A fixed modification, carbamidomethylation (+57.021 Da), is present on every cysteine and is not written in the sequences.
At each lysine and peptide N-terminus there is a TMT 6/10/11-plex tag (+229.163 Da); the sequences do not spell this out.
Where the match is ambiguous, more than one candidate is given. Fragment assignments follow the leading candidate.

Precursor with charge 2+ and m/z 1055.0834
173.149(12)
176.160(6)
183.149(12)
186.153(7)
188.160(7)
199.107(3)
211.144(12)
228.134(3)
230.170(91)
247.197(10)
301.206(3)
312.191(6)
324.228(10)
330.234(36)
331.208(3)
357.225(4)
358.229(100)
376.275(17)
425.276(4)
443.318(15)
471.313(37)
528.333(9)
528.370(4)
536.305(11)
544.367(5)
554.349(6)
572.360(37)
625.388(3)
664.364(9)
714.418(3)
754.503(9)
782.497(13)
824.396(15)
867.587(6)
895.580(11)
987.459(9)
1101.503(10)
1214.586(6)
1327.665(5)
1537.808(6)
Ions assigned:
376.275	y1 +K
536.305	y2 +C
664.364	y3 +Q
824.396	y4 +C
987.459	y5 +Y
1101.503	y6 +N
1214.586	y7 +L
1327.665	y8 +L
1537.808	y10 +PL
358.229	b1 +Q
471.313	b2 +I
572.360	b3 +T
782.497	b5 +PL
895.580	b6 +L
554.349	b3-H2O
330.234	a1
443.318	a2
544.367	a3
754.503	a5
867.587	a6
183.149	int(PL-CO)
199.107	int(TP)
211.144	int(PL)
228.134	int(LN)
312.191	int(ITP)
324.228	int(PLL)
425.276	int(ITPL)
714.418	int(PLLLNY)
230.170	tag ion
Candidate sequences:
- QITPLLLNYCQCK (prob. 99%)
Molecular formula: C88[13C]8H159N21[15N]2O25S2; Monoisotopic mass: 2108.1528 Da; Share of listed intensity explained: 88%; Backbone bonds with an ion: 11 of 12; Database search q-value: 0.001; From protein: AH receptor-interacting protein (AIP, O00170); Position in protein: 229-241; Order not shown by the fragments: P4-L5

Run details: The sample was obtained from Homo sapiens. Experimental condition: material: secretome (cell culture supernatant). The digest was prepared with trypsin. Tandem mass spectra were obtained on Q Exactive.